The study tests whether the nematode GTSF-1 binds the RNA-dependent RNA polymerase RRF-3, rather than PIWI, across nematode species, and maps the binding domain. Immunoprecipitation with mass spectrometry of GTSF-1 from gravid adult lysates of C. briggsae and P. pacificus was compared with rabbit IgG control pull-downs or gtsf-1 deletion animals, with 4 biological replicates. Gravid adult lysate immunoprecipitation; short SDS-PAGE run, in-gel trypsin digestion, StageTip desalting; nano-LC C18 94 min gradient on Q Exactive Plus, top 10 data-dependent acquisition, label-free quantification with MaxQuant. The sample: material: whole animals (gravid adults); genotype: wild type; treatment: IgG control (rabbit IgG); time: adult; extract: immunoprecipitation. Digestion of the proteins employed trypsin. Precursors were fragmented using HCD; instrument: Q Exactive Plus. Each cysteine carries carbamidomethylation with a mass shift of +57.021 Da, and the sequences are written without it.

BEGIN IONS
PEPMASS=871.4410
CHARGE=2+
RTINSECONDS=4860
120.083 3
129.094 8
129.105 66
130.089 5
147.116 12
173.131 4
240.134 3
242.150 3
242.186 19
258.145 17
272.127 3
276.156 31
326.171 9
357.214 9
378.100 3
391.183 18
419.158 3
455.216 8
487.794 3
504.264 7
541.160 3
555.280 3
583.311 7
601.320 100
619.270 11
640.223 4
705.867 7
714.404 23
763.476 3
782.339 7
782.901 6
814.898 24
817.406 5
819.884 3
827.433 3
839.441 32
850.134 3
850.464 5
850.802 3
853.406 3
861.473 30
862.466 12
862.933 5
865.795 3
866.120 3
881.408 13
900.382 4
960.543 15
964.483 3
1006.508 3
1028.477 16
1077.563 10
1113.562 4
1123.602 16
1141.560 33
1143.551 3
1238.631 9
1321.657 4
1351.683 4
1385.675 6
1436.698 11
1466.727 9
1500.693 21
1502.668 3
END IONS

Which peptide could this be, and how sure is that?
IKDM[Oxidation]DYVFLPLDEK (99%)

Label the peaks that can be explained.
y1: 147.116
b2: 242.186
y2-H2O: 258.145
y2: 276.156
internal-PLD: 326.171
b3: 357.214
internal-DM[Oxidation]D: 378.100
y3: 391.183
internal-PLDE: 455.216
y4: 504.264
internal-DM[Oxidation]DY: 541.160
b5-CH4SO: 555.280
y5-H2O: 583.311
y5: 601.320
b5: 619.270
y6: 714.404
b6: 782.339
y13-CH4SO++: 782.901
y13++: 814.898
b7-CH4SO: 817.406
p-CH4SO++: 839.441
y7: 861.473
p-NH3++: 862.933
b7: 881.408
y8: 960.543
b8-CH4SO: 964.483
b8: 1028.477
b9-CH4SO: 1077.563
a9: 1113.562
y9: 1123.602
b9: 1141.560
y11: 1385.675
y12-CH4SO: 1436.698
b12: 1466.727
y12: 1500.693

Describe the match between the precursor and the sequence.
The expected m/z is 871.4395, making the error +1.7 ppm.

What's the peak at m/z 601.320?
The peak at m/z 601.320 is assigned to y5, which represents the last 5 residues (PLDEK), charge 1+.